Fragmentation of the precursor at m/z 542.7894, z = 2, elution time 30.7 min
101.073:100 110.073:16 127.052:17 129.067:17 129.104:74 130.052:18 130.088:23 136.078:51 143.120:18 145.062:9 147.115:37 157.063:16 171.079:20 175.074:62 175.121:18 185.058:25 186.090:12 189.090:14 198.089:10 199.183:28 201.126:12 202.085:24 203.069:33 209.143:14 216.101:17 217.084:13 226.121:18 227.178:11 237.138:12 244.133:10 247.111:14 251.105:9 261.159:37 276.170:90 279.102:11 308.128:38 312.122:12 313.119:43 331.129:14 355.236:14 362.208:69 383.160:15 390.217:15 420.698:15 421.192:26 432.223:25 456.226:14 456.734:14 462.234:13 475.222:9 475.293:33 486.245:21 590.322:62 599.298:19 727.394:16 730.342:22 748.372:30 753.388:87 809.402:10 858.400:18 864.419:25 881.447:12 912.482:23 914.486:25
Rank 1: ILQMHAN[+0.9840]TR 95%
Mods: deamidation on N7
Elemental formula: C45H77N15O14S
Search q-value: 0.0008
Fragment ions: y(1) = 175.121, y(2) = 276.170, y(4) = 462.234, y(5) = 599.298, y(6) = 730.342, y(7) = 858.400, y(8)++ = 486.245, b(2) = 227.178, b(3) = 355.236, b(7) = 809.402, y(7)-H2O++ = 420.698, y(7)-NH3++ = 421.192, a(2) = 199.183, immonium Q = 101.073, immonium H = 110.073

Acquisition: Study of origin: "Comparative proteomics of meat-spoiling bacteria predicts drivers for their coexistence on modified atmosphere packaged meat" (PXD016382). The sample: material: bacterial cells; medium: meat simulation medium; time: exponential growth phase. Cleaved with trypsin. Data were collected with HCD fragmentation on Q Exactive HF-X.